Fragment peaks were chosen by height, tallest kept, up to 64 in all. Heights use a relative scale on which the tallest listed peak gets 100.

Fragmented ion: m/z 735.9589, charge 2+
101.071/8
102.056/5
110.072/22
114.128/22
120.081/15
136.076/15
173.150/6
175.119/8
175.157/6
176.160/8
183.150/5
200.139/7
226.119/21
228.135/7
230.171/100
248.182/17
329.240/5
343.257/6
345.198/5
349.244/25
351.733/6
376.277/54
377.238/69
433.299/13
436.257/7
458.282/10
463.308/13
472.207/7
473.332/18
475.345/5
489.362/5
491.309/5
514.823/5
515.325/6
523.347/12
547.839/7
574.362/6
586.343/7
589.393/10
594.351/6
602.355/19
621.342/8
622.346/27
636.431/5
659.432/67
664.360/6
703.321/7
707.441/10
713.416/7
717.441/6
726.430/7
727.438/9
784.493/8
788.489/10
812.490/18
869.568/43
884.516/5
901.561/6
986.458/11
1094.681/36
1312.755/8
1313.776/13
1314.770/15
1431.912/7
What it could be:
  [TMT6plex]-FPQPIPVSK[TMT6plex] (confidence 0.95)
PTMs: a TMT 6/10/11-plex tag on the N-terminus and a TMT 6/10/11-plex tag on K9
Molecular formula: C65[13C]8H117N13[15N]2O16
Calculated mass: 1469.9012 Da
Source protein: Mediator of RNA polymerase II transcription subunit 1 (Med1, D3ZRN2)
Residues: 308-316
Organism: Rattus norvegicus
Fragment annotation: 376.277 is y1; 463.308 is y2; 659.432 is y4; 869.568 is y6; 1094.681 is y8; 547.839 is y8++; 377.238 is b1; 602.355 is b3; 812.490 is b5; 349.244 is a1; 574.362 is a3; 784.493 is a5; 226.119 is int PQ; 436.257 is int PQPI; 101.071 is imm. Q; 120.081 is imm. F; 230.171 is whole tag

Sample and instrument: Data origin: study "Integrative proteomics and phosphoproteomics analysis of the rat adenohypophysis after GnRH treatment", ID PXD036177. Species of origin: Rattus norvegicus. Conditions of this sample: material: adenohypophysis; multiplexed conditions: negative control and GnRH (gonadorelin) treated. Proteins were proteolysed with trypsin. These are HCD spectra acquired on Q Exactive HF.